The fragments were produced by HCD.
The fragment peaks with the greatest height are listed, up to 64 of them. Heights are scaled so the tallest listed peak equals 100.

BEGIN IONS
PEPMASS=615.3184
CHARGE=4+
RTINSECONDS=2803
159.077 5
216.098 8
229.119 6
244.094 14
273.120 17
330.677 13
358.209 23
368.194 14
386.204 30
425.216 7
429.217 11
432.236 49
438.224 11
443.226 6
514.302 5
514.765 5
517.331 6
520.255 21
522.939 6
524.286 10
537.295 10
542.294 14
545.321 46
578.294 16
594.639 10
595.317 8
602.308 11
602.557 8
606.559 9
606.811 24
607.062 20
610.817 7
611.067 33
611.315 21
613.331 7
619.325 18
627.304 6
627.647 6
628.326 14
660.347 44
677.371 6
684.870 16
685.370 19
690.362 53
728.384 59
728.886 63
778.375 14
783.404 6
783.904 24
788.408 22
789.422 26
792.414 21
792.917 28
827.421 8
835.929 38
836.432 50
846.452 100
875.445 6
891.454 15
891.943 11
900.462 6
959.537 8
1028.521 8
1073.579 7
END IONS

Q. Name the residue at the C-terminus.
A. K (lysine).

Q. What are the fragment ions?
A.
- 578.294: y5+
- 778.375: y7+ +AE
- 891.454: y8+ +I
- 1028.521: y9+ +H
- 514.765: y9++
- 628.326: y11++ +NI
- 684.870: y12++ +L
- 728.384: y13++ +S
- 792.414: y14++ +Q
- 835.929: y15++ +S
- 432.236: b4+
- 545.321: b5+ +I
- 660.347: b6+ +D
- 330.677: b6++
- 788.408: b7+ +Q
- 875.445: b8+ +S
- 438.224: b8++
- 602.308: b11++ +QSL
- 619.325: y11-H2O++
- 783.404: y14-H2O++
- 783.904: y14-NH3++
- 827.421: y15-NH3++
- 429.217: b8-H2O++
- 610.817: parent-H2O++++
- 611.067: parent-NH3++++
- 216.098: internal QS
- 229.119: internal ID
- 244.094: internal DQ
- 443.226: internal QSLN
- 611.315: parent-NH3++++ iso1
- 685.370: y12++ iso1
- 728.886: y13++ iso1
- 792.917: y14++ iso1
- 836.432: y15++ iso1

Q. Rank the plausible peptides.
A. RGAFIDQSQSLNIHIAEPNYGK 0.99

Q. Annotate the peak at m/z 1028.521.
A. m/z 1028.521 = y9+; the last 9 residues (HIAEPNYGK), charge 1+.

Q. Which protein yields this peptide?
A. Ribonucleoside-diphosphate reductase large subunit (RRM1, P23921), residues 698 to 719.

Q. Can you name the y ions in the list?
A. y5, y7, y8, y9, y11, y12, y13, y14 and y15.